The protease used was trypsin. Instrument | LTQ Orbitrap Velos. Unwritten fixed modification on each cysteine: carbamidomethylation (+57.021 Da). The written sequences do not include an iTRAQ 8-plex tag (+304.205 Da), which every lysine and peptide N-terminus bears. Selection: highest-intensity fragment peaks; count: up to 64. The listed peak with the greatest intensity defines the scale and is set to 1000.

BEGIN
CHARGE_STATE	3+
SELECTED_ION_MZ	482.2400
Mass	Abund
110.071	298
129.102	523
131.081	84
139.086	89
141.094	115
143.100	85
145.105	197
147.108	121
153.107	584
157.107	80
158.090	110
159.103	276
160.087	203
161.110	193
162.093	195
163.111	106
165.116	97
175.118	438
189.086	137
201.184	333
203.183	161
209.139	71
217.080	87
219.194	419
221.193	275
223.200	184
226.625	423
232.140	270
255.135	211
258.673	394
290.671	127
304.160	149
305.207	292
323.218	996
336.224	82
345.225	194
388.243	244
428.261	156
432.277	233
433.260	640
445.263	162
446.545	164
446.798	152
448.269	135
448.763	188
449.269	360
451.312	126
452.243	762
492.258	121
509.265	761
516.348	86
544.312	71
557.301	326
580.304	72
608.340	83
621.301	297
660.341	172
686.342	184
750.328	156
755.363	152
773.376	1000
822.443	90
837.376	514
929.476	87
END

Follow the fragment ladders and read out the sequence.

The neutral mass is 1443.698 Da for the 3+ precursor at m/z 482.2400.

y ions: C-terminus first, starting mass water plus a proton (19.018):
y1 175.118: +156.100 = R
y2 232.140: +57.022 = G
y3 345.225: +113.085 = L/I
y4 492.258: +147.033 = M(+15.99)
y5 621.301: +129.043 = E
y7 837.376: +216.075 = perhaps D + T, or E + S (order unknown)
Gap between the last y ion and the whole peptide (MH+): 607.33 = perhaps M(+15.99) + R, after taking off the terminal +304.21 (order unknown)

b ladder as read from the N-terminus, with a proton (1.007) as the base:
b1 452.243: +451.236 = M(+15.99) with the terminal +304.21
b2 509.265: +57.022 = G
b3 608.340: +99.075 = V

That gives M[+15.9949]GV[216.075 Da]EM[+15.9949]LGR; these steps do not settle the rest. L stands for leucine or isoleucine, which have the same mass.

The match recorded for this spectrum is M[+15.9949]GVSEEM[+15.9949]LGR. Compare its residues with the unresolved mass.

216.075: SE, 216.075 by calculation
The whole peptide comes to 1443.700 Da, against 1443.698 measured.

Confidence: confident, 99%
Explained peaks:
* 157.107 = y1-H2O
* 158.090 = y1-NH3
* 175.118 = y1
* 232.140 = y2
* 345.225 = y3
* 428.261 = y4-CH4SO
* 452.243 = b1
* 492.258 = y4
* 509.265 = b2
* 557.301 = y5-CH4SO
* 608.340 = b3
* 621.301 = y5
* 686.342 = y6-CH4SO
* 773.376 = y7-CH4SO
* 837.376 = y7